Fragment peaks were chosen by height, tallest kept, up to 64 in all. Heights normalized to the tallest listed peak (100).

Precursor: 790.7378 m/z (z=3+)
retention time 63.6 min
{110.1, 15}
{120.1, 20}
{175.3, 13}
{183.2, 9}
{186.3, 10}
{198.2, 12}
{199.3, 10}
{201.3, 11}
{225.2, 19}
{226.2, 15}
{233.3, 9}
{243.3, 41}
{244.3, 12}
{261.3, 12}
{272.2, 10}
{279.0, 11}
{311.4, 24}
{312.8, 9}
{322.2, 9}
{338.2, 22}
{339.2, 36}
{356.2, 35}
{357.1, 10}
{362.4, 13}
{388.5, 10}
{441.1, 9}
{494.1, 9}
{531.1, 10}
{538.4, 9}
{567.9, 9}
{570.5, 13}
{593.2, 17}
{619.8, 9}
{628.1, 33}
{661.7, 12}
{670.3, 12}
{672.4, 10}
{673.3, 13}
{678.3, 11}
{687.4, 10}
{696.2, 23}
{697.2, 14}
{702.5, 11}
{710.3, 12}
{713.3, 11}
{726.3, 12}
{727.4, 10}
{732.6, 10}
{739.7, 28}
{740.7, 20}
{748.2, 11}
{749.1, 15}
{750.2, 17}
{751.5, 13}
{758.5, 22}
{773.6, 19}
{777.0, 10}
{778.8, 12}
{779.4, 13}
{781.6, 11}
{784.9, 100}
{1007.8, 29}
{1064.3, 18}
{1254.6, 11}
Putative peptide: QNLFTTWSHHLQQANIQFR selected as M+1
Probability correct: 85%
Modified residues: none; Chemical formula: C107H157N33O29; Monoisotopic mass: 2368.1825 Da; Protein's organism: Mus musculus; Measured neutral mass: 2369.192 Da (M+1 peak)
Fragment ions: {"y1": 175.3, "y2": 322.2, "y10": 1254.6, "y10++": 628.1, "y16++": 1007.8, "y16+++": 672.4, "y17++": 1064.3, "b2": 243.3, "b3": 356.2, "b18+++": 732.6, "b2-H2O": 225.2, "b3-H2O": 338.2, "b6-H2O": 687.4, "b3-NH3 or y5++": 339.2, "imm. H": 110.1, "imm. F": 120.1, "b3 13C": 357.1}

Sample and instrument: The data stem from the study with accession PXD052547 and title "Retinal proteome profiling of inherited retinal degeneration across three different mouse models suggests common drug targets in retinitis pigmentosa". Species: Mus musculus. The sample: material: retina; genotype: RhoP23H/WT heterozygous; health: retinitis pigmentosa model (autosomal dominant). Peptides were generated by digestion with trypsin. The measurements used Orbitrap Fusion Lumos as the mass spectrometer and HCD for fragmentation. Low-resolution MS/MS; allow 0.5 m/z on fragment masses.